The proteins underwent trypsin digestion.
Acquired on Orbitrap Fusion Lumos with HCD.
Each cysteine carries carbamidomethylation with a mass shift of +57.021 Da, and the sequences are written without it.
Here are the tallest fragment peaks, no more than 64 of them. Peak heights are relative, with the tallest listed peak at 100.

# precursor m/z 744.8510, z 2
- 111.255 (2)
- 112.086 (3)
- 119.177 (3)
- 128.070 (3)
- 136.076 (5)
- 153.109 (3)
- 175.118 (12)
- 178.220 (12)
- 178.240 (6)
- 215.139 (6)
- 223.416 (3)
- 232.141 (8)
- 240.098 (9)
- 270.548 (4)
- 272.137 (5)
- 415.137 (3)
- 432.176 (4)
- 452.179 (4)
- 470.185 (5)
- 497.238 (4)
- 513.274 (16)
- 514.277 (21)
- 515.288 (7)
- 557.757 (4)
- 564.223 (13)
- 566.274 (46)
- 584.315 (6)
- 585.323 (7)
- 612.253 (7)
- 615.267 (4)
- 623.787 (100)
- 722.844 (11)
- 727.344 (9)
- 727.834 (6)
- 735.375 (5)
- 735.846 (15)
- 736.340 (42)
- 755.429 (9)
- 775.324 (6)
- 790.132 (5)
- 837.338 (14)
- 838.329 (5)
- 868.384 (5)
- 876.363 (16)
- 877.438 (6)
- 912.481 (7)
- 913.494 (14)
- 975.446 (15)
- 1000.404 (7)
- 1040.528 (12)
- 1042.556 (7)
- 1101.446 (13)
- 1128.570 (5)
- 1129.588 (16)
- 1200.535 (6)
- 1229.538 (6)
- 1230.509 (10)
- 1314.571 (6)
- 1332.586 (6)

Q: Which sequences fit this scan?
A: LEDRVTYYCNR [99%]

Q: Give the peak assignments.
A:
R-NH3 immonium 112.086
Y immonium 136.076
y1 175.118
a2 215.139
y2-NH3 272.137
b4-NH3 497.238
y8-NH3^2+ 557.757
y8^2+ 566.274
y4 612.253
y9-NH3^2+ 615.267
y9^2+ 623.787
parent-H2O^2+ 735.846
parent-NH3^2+ 736.340
y5 775.324
y6 876.363
b7 877.438
y7 975.446
b9 1200.535
y9-NH3 1229.538
b10 1314.571

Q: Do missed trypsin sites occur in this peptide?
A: The enzyme failed to cut after R4, giving a count of 1.

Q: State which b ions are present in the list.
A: b7, b9 and b10.

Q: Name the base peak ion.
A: The m/z 623.787 peak is y9^2+, meaning the last 9 residues (DRVTYYCNR), charge 2+.

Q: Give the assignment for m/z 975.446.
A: You are looking at y7 at m/z 975.446, which corresponds to the last 7 residues (VTYYCNR), charge 1+.